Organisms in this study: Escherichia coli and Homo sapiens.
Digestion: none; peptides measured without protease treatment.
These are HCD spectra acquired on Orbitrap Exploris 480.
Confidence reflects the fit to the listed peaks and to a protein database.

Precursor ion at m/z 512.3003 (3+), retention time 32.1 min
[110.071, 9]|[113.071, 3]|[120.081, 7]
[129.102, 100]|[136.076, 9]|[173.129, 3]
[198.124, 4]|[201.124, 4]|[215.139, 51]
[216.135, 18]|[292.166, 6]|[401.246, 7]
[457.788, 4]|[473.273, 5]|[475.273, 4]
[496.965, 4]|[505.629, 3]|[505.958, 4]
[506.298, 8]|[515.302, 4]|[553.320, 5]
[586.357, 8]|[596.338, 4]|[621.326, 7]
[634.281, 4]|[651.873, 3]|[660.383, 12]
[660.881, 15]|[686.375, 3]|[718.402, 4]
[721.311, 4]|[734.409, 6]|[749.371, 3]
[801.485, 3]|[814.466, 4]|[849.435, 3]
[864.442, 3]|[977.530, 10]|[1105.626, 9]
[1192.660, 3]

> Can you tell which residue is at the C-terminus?
That is valine (V).

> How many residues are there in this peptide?
Number of residues: 13.

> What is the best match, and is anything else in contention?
{"SKKLESKLDYKPV": "high, 99%"}

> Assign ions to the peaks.
* 136.076 = Imm-Y
* 198.124 = b2-H2O
* 215.139 = y2
* 216.135 = b2
* 292.166 = internal YK
* 401.246 = b7^2
* 457.788 = b8^2
* 475.273 = y8^2
* 506.298 = y4
* 515.302 = b9^2
* 586.357 = b5
* 596.338 = y10^2
* 621.326 = y5
* 651.873 = b11-H2O^2
* 660.383 = y11^2
* 660.881 = b11^2
* 734.409 = y6
* 801.485 = b7
* 1192.660 = b10

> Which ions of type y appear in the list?
y2, y4, y5, y6, y8, y10 and y11.

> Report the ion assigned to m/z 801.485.
m/z: 801.485 | Ion: b7 | Description: the first 7 residues (SKKLESK), charge 1+

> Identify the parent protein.
26S proteasome regulatory subunit 10B (PSMC6, P62333, Homo sapiens), residues 377 to 389.